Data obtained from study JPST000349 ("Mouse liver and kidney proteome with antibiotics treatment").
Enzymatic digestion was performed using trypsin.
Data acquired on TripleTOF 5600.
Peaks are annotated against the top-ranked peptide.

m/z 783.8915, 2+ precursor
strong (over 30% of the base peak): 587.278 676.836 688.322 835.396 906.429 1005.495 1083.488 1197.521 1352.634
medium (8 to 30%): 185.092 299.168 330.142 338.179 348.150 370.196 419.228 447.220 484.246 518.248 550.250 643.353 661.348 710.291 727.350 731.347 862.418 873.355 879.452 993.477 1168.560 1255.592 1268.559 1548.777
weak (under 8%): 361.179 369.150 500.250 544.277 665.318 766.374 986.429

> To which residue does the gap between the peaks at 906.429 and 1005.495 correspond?
The observed gap, 99.066, agrees with the residue mass of valine (V), 99.068.

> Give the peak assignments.
y3 361.179
y5 587.278
y6 688.322
y7 835.396
y8 906.429
y9 1005.495
y10 1168.560
y11 1255.592
y12 1352.634
y12^2 676.836
y13^2 727.350
b6 661.348
b8 879.452
b5-18 544.277
b6-18 643.353
int. PS 185.092
int. VAFT 419.228
int. PSYV 447.220

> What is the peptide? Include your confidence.
ITPSYVAFTPEGER
Chance of being right: 99%

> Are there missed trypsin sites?
Zero missed sites.

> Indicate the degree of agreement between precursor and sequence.
Computed m/z 783.8936, giving -2.6 ppm error.